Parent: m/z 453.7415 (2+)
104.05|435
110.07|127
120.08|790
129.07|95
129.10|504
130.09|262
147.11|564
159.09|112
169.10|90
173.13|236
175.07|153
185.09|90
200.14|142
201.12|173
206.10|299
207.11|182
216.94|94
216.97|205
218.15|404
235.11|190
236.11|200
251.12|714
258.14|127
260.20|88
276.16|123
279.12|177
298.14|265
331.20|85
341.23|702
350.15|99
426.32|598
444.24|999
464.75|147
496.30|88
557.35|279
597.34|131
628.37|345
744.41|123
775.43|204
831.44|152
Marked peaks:
ion	m/z
y1 +K	147.11
y2 +E	276.16
y4 +PA	444.24
y6 +AL	628.37
y7 +F	775.43
b2 +MF	279.12
b3 +A	350.15
y1-H2O	129.10
y1-NH3	130.09
y2-H2O	258.14
a2	251.12
internal PA	169.10
internal PAE	298.14
M immonium	104.05
F immonium	120.08
Suggested sequence: MFALPAEK
Match probability: 99%
Molecular formula: C42H67N9O11S
Monoisotopic mass: 905.4681 Da
Matched intensity: 53%
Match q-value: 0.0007
From protein: Disheveled-associated activator of morphogenesis 1 (Daam1, Q8BPM0)
Protein positions: 74-81
Peptide ends: one end was not made by the enzyme
Stretches of unproven order: P5-A6

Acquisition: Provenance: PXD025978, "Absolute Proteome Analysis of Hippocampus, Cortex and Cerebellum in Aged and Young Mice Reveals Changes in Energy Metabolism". The biological material was derived from Mus musculus. Cleaved with trypsin. The mass spectrometer used was Q Exactive HF, with HCD as the fragmentation method.